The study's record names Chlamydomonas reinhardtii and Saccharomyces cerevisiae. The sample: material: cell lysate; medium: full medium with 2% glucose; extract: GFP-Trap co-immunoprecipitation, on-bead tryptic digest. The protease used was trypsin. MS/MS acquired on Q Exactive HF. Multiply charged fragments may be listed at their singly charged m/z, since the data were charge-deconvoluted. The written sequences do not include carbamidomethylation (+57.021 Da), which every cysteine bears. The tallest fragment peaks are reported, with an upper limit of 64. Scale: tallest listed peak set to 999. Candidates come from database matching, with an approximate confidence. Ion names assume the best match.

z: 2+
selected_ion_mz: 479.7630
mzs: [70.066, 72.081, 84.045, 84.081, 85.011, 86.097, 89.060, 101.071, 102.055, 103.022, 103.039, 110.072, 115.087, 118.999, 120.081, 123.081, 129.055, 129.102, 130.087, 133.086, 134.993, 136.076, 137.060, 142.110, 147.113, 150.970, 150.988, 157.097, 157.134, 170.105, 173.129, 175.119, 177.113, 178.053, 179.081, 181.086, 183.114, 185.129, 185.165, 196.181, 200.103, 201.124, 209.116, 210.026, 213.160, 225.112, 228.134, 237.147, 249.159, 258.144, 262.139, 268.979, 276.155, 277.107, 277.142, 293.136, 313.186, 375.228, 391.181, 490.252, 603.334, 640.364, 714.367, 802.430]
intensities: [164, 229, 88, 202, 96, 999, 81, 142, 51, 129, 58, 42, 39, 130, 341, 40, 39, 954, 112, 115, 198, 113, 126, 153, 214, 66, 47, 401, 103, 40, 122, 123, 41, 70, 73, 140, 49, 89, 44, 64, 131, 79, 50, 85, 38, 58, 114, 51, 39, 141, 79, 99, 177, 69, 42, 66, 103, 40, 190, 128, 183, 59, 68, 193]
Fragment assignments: {"147.113": "y(1)", "276.155": "y(2)", "391.181": "y(3)", "490.252": "y(4)", "603.334": "y(5)", "802.430": "y(7)", "157.097": "b(1)", "228.134": "b(2)", "130.087": "y(1)-NH3", "258.144": "y(2)-H2O", "714.367": "y(6)-NH3", "129.102": "a(1)", "185.165": "int(LV-CO)", "200.103": "int(AQ)", "213.160": "int(LV)", "313.186": "int(AQL)", "72.081": "imm. V", "84.045": "imm. E-H2O", "84.081": "imm. K-NH3", "86.097": "imm. L/I", "101.071": "imm. Q", "102.055": "imm. E"}
Candidates:
- [+43.0058]-IAQLVDEK | strong, 90%
PTMs: carbamylation on the N-terminus
Error: -1.7 ppm
Backbone bonds with an ion: 7 of 7
Source protein: Glutamine--tRNA ligase (GLN4, P13188)
Location: 501-508
Taxon: Saccharomyces cerevisiae
Precursor neutral mass: 957.511 Da
Residues the ladder does not order: none